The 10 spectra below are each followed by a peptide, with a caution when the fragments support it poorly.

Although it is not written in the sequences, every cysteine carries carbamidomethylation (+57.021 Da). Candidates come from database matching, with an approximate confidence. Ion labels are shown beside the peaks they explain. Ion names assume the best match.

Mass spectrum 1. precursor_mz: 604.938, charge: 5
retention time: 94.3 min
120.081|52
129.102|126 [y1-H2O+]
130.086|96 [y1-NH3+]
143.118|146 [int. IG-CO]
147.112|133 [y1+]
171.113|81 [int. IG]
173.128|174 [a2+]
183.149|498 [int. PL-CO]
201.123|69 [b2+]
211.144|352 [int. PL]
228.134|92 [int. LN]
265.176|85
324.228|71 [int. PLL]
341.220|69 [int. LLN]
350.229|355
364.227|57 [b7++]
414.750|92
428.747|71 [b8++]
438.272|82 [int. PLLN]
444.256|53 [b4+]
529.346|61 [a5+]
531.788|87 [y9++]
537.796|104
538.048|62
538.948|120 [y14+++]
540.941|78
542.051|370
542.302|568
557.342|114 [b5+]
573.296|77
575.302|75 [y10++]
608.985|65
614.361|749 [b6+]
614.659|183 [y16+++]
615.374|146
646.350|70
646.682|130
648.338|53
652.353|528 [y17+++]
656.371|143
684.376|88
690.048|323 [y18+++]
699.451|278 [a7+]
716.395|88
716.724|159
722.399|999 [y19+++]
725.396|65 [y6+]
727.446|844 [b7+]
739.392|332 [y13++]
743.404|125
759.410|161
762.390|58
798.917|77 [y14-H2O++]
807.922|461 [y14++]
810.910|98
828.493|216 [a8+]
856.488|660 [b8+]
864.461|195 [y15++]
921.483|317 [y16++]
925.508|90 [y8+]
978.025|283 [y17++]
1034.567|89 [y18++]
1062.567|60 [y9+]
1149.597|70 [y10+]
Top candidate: SLRSIGLEPLLNLHSQLSHTVRAYSTK, 0.99

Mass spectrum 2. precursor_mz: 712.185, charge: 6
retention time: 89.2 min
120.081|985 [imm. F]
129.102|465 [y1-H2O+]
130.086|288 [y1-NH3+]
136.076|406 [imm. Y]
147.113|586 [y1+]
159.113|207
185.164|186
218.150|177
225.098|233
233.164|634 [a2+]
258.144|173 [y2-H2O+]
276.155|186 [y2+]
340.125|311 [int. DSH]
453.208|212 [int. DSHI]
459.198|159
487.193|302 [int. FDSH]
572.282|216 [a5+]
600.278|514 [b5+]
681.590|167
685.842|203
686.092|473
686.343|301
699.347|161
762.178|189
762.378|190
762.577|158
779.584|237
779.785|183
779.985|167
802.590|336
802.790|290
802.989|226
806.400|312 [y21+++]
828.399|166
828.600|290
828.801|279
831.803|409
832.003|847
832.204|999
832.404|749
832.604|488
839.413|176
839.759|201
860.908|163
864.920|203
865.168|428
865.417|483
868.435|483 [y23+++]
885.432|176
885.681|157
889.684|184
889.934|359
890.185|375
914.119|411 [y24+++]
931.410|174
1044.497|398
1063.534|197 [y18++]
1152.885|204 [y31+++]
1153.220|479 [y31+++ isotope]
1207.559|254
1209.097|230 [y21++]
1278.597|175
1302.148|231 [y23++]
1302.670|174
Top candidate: IFDSHIVSDNTDALHSVSGFCSSNSAYTRRVIVNEIEK, 0.60

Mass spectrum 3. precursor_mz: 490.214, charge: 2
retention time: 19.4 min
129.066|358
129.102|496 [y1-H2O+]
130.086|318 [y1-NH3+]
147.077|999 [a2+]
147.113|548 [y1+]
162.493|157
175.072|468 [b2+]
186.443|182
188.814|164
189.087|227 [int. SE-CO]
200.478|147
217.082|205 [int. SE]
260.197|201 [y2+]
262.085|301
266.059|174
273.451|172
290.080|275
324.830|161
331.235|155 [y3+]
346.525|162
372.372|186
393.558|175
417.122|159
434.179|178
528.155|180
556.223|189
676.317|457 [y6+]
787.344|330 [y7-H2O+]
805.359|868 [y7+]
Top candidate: SSEDDDALK, 0.99

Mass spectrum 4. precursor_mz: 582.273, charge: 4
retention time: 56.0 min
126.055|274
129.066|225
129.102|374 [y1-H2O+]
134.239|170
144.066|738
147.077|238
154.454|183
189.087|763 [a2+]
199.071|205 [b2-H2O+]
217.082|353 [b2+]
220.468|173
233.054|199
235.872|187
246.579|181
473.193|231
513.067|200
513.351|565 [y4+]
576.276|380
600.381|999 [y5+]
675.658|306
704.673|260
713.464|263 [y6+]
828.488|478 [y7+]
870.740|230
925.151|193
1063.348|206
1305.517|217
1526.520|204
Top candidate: DTSSDEDKFETDQDISPRLK, 0.90

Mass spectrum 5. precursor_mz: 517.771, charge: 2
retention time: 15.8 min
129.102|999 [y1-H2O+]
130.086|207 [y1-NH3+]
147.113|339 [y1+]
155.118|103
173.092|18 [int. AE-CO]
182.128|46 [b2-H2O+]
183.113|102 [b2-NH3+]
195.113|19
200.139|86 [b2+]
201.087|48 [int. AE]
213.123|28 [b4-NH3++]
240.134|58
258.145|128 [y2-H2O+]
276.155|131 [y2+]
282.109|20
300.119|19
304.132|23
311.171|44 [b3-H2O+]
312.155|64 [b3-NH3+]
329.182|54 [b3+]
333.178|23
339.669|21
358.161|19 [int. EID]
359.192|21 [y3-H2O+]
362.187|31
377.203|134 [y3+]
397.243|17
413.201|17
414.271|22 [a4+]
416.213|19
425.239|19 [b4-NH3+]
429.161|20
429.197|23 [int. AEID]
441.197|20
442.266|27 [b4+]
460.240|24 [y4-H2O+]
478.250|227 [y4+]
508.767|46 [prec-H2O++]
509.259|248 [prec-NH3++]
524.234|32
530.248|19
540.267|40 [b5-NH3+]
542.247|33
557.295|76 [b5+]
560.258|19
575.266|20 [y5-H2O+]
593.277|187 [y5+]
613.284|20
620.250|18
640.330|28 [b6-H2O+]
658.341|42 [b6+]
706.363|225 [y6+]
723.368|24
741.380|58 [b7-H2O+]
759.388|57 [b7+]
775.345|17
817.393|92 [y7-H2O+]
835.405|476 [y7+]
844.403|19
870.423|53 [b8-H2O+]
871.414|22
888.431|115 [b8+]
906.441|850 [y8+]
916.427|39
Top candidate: KAEIDTTEK, 0.99

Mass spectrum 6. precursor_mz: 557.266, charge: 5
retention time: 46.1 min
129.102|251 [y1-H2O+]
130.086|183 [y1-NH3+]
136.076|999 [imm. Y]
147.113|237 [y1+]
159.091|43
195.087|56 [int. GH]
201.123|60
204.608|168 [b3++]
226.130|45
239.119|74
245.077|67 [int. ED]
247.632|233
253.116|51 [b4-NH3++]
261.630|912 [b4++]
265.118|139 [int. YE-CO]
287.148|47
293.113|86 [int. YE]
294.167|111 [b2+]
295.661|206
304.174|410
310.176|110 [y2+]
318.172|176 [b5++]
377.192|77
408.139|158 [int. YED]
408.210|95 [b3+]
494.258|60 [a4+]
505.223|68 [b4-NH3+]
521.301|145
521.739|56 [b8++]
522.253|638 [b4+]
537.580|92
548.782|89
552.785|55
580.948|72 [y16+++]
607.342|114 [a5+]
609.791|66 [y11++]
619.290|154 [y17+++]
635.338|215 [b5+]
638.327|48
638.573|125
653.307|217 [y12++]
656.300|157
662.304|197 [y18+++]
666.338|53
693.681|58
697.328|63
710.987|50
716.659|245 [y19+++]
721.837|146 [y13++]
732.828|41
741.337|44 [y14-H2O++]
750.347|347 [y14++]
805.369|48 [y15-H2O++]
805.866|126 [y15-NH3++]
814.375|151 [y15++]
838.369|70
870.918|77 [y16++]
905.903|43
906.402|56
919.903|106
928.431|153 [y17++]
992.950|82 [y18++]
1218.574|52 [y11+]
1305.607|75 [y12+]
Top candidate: RHNNIYEDLQGHSSGSARTEGYYK, 0.99

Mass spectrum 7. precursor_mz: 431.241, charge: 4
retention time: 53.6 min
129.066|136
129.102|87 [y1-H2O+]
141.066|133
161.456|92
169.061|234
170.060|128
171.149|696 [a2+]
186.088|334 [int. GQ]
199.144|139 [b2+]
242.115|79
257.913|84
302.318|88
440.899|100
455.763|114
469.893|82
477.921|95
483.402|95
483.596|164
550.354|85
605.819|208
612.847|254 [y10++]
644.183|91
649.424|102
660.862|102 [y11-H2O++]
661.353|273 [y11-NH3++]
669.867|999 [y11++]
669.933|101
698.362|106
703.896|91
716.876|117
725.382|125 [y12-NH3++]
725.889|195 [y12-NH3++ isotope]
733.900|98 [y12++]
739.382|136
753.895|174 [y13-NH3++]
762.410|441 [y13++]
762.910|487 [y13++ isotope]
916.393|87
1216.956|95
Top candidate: VVGQNADRYAVVRFK, 0.90

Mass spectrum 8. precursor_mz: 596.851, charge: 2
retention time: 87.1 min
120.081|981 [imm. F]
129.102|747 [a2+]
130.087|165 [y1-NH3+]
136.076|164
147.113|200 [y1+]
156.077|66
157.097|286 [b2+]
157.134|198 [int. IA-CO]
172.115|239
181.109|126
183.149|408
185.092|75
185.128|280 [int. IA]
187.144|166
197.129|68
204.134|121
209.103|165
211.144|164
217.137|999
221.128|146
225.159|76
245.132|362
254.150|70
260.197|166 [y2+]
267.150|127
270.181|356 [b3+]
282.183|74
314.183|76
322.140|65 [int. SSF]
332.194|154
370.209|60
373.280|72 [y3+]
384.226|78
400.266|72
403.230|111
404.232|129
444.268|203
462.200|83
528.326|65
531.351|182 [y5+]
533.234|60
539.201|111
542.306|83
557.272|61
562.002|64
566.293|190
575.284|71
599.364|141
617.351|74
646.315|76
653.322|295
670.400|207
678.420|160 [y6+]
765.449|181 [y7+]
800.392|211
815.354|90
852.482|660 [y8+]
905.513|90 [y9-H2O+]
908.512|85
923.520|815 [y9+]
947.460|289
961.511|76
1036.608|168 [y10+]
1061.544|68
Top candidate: GVIASSFGTILK, 0.99

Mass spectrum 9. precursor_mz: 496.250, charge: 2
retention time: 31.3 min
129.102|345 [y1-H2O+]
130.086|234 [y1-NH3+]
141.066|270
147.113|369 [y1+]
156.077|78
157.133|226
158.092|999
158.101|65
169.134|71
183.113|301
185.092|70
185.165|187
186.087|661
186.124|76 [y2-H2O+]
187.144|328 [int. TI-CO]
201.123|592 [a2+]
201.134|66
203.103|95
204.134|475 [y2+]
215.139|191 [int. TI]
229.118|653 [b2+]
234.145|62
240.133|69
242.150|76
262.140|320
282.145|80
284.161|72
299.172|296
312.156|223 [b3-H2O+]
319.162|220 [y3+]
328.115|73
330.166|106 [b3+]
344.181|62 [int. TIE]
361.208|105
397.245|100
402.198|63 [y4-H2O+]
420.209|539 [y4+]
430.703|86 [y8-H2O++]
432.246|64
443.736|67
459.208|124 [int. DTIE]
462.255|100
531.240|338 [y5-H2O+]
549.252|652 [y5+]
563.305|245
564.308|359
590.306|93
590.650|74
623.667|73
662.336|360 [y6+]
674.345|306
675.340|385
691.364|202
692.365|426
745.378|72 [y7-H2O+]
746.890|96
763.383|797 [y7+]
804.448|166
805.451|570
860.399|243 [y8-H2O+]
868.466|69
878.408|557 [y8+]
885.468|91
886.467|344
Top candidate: LDTIETDGK, 0.99

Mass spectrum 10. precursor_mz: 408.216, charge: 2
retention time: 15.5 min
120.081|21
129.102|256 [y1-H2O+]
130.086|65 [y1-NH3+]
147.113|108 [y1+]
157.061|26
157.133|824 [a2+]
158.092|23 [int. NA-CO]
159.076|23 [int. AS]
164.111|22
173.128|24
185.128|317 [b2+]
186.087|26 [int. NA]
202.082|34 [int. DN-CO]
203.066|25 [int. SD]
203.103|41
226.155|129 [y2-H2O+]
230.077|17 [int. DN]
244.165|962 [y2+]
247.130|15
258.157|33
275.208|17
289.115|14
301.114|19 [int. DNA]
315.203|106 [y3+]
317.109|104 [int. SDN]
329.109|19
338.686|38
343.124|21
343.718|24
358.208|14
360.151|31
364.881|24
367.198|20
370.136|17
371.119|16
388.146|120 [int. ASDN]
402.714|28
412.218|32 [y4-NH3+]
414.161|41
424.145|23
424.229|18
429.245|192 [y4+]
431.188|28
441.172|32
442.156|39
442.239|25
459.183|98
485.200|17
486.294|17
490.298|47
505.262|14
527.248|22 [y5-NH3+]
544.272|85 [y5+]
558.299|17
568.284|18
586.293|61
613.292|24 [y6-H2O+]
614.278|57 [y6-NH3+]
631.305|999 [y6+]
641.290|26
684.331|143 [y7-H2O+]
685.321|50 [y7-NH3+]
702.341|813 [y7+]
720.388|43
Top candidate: LASDNAPK, 0.99

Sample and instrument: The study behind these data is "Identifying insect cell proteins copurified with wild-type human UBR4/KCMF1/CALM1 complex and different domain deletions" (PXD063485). The sample analysed here came from Trichoplusia ni. The sample: strain: High Five cells; material: purified recombinant human UBR4/KCMF1/CALM1 complex with copurified insect proteins; extract: HisTrap affinity and size-exclusion purification. The proteins had been digested by trypsin. MS2 spectra: HCD, acquired on Orbitrap Exploris 480.